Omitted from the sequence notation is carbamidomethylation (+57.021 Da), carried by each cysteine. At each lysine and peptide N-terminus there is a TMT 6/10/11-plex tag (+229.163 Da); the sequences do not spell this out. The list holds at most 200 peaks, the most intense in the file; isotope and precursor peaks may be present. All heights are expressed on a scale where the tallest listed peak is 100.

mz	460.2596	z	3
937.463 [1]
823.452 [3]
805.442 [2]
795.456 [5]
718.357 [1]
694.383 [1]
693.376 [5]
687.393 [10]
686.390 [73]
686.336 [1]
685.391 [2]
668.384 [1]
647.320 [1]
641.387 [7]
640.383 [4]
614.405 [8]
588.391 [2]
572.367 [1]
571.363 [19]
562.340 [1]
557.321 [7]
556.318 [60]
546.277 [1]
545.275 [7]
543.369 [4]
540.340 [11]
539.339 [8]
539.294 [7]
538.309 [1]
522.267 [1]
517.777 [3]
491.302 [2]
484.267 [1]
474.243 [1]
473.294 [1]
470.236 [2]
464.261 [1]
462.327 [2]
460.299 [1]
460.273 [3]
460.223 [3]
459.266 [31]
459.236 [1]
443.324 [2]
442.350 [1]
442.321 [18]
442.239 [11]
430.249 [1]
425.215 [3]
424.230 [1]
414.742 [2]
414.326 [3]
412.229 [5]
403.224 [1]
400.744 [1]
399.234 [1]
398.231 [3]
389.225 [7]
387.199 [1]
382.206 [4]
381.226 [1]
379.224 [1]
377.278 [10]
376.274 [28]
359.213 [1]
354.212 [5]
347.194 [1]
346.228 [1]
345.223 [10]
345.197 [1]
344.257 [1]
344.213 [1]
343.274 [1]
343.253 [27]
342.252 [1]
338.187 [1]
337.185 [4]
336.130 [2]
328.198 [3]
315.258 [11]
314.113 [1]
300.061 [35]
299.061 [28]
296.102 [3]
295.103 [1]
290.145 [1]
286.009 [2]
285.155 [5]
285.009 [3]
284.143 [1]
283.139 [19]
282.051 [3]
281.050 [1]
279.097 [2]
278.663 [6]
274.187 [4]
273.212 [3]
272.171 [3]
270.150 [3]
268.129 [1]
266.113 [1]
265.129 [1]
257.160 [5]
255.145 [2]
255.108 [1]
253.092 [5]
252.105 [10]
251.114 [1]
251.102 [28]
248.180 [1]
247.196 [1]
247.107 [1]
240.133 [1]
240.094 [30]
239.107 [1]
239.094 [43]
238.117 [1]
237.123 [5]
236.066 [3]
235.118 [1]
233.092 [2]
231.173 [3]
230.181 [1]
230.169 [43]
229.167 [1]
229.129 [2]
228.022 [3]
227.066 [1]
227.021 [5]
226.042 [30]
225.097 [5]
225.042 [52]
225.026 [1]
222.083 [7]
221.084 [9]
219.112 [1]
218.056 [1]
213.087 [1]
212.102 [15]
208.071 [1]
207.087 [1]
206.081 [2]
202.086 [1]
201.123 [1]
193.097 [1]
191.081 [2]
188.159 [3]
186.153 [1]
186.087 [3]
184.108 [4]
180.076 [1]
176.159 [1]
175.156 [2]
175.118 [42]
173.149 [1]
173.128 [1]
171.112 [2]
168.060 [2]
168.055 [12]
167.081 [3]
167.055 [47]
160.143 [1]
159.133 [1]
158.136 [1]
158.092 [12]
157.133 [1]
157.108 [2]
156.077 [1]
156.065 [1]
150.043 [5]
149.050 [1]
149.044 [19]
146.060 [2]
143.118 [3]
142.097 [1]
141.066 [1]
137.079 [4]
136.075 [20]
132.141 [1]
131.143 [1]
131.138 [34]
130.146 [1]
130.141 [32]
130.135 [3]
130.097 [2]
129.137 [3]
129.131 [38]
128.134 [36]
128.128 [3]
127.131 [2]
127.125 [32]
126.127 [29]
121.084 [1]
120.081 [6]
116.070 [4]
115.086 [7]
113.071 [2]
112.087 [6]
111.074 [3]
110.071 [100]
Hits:
1) LVEDHPNAVR - near certain, 99%
PTMs: only the fixed ones | Elemental formula: C57[13C]4H100N17[15N]O18 | Mass error: +0.2 ppm | Cleavages seen: 8 of 9 | Source protein: Uncharacterized protein (CHLRE_13g564500v5, A0A2K3CZ84) | Position in protein: 110-119 | Precursor neutral mass: 1377.757 Da | Order not shown by the fragments: P6-N7
Annotated peaks: 175.118 y1; 274.187 y2; 345.223 y3; 556.318 y5; 278.663 y5(2+); 693.376 y6; 347.194 y6(2+); 343.253 b1; 442.321 b2; 571.363 b3; 686.390 b4; 823.452 b5; 412.229 b5(2+); 517.777 b7(2+); 157.108 y1-18; 158.092 y1-17; 257.160 y2-17; 328.198 y3-17; 442.239 y4-17; 539.294 y5-17; 270.150 y5-17(2+); 668.384 b4-18; 805.442 b5-18; 403.224 b5-18(2+); 315.258 a1; 414.326 a2; 543.369 a3; 795.456 a5; 283.139 int PNA; 285.155 int NAV; 382.206 int PNAV; 110.071 imm. H; 112.087 imm. R-17; 230.169 whole tag; 126.127 reporter; 127.125 reporter; 127.131 reporter; 128.128 reporter; 128.134 reporter; 129.131 reporter; 129.137 reporter; 130.135 reporter; 130.141 reporter; 130.146 reporter; 131.138 reporter; 131.143 reporter; 111.074 imm. H M+1; 132.141 reporter M+1; 231.173 whole tag M+1; 284.143 int PNA M+1; 344.257 b1 M+1; 346.228 y3 M+1; 443.324 b2 M+1; 557.321 y5 M+1; 572.367 b3 M+1; 687.393 b4 M+1; 694.383 y6 M+1

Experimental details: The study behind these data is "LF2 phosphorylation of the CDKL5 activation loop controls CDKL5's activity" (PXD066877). Species sampled: Chlamydomonas reinhardtii. Sample details: method: TMT 6-plex, Q Exactive Plus. The protein sample was treated with trypsin for digestion. Fragmentation = HCD.